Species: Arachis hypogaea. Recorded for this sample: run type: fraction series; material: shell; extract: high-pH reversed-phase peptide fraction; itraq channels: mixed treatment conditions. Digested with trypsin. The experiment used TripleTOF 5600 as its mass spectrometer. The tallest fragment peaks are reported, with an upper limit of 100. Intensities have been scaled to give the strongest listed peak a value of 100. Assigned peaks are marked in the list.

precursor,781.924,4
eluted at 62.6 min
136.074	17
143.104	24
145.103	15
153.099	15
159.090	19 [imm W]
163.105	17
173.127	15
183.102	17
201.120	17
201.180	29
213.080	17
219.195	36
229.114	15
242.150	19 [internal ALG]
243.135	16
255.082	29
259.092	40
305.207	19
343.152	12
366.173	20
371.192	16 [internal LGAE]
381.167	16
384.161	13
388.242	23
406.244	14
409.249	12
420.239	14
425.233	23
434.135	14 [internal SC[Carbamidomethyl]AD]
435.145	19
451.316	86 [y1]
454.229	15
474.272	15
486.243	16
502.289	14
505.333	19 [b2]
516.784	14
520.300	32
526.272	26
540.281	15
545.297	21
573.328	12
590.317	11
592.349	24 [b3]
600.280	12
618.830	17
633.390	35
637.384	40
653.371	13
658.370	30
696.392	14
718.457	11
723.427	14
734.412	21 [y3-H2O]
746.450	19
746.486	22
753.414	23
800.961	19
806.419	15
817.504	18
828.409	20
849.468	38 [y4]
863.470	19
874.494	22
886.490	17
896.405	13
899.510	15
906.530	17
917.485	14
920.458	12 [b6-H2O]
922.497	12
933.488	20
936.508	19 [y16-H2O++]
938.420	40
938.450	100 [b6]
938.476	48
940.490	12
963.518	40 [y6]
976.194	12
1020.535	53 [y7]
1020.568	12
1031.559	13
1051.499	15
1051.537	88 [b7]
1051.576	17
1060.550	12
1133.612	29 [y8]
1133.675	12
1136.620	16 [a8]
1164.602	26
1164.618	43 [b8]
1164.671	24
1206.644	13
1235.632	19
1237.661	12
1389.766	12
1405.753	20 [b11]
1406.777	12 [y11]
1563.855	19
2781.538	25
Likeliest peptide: [iTRAQ8plex]-TVSC[Carbamidomethyl]ADILALGAEISSVLGGGPDWK[iTRAQ8plex]
Match confidence: 99%
PTMs: an iTRAQ 8-plex tag on the N-terminus, carbamidomethylation on C4 and an iTRAQ 8-plex tag on K25; Formula: C124[13C]14H226N34[15N]2O43S; Calculated mass: 3123.6736 Da; Intensity explained: 31%; Protein: peroxidase (Ahy_B04g069830, A0A444ZDP0); Species: Arachis hypogaea; Measured neutral mass: 3123.667 Da; Termini: one end was not made by the enzyme; Stretches of unproven order: T1-V2, C4-D6, A9-G11, A12-I14, S15-V17, P22-W24